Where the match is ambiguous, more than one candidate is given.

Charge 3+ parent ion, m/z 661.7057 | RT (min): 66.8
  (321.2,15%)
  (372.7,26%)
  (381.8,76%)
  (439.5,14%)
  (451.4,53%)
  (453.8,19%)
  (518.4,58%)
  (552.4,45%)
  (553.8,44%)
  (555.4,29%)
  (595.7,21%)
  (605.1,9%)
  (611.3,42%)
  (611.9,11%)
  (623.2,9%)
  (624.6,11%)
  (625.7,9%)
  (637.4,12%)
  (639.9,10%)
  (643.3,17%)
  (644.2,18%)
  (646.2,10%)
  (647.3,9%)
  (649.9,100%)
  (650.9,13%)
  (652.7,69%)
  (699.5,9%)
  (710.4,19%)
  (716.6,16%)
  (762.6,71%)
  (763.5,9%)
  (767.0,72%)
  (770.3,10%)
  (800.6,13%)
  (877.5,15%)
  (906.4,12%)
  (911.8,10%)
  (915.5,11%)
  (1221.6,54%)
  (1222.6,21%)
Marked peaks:
381.8	y4^2
767.0	b11^2
762.6	y4
518.4	b6^2
1221.6	b8
451.4	y1
552.4	y2
553.8	b7^2
611.3	b8^2
1222.6	b8 isotope
453.8	b5^2
710.4	b3
716.6	b10^2
877.5	y5
439.5	y5^2
637.4	y9^2
906.4	b5
763.5	y4 isotope
Best hit: (tmtpro)-YQNPVEADPLTK(tmtpro), 0.99
Mods: a TMTpro tag on the N-terminus and a TMTpro tag on K12
Molecular formula: C77[13C]14H145N17[15N]4O27
Backbone bonds with an ion: 7 of 11
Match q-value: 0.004
Stretches of unproven order: Y1-N3, P4-V5, P9-L10

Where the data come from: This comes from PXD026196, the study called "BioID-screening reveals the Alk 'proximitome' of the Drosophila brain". The material is from Drosophila melanogaster. The sample: material: larval brain; extract: streptavidin pull-down of biotinylated proteins. The peptides come from proteins digested with trypsin. Fragmentation was carried out by CID, with Orbitrap Fusion Lumos as the instrument. Low-resolution MS/MS; allow 0.5 m/z on fragment masses.